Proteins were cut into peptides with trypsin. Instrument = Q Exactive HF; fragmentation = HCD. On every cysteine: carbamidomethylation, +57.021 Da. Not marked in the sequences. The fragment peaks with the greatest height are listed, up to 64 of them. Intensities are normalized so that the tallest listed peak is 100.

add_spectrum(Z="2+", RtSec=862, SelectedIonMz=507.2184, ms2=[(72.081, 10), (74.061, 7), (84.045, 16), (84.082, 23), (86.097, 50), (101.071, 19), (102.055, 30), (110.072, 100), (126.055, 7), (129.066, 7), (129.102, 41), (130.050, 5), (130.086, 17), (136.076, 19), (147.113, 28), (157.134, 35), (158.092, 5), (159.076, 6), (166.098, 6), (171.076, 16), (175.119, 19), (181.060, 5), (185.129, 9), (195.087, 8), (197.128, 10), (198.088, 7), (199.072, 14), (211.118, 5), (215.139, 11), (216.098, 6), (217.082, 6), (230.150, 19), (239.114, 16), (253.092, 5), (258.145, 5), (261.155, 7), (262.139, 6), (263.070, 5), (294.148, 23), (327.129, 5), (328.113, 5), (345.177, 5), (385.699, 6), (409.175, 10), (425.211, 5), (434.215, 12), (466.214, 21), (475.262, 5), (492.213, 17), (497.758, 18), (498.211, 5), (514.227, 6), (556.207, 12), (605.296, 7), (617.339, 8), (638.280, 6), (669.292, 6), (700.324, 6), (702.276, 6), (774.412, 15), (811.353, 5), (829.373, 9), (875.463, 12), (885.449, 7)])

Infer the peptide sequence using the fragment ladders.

For precursor m/z 507.2184 and charge 2+: neutral mass 1012.422 Da.

y ions: C-terminus first, starting mass water plus a proton (19.018):
y1 147.113: +128.095 = K
y2 294.148: +147.035 = M(+15.99)
y3 409.175: +115.027 = D
y4 556.207: +147.032 = M(+15.99)
y5 669.292: +113.085 = L/I
Last y -> MH+ (whole peptide): 344.14 = an unresolved gap

Partial sequence: <gap 344.14>LM(+15.99)DM(+15.99)K. Leu and Ile weigh the same, so both are written L.

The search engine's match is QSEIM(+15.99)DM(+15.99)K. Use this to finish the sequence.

344.14 Da is QSE, whose residues add up to 344.133.
The whole peptide comes to 1012.421 Da, against 1012.422 measured.

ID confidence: 99%
Assigned peaks: 147.113 y1 | 294.148 y2 | 409.175 y3 | 556.207 y4 | 669.292 y5 | 216.098 b2 | 129.102 y1-H2O | 130.086 y1-NH3 | 230.150 y2-CH4SO | 345.177 y3-CH4SO | 492.213 y4-CH4SO | 605.296 y5-CH4SO | 198.088 b2-H2O | 199.072 b2-NH3 | 327.129 b3-H2O | 328.113 b3-NH3 | 702.276 b6-H2O | 101.071 a1 | 498.211 precursor-H2O 2+ | 84.045 imm(E-H2O) | 84.082 imm(K-NH3) | 86.097 imm(L/I) | 102.055 imm(E)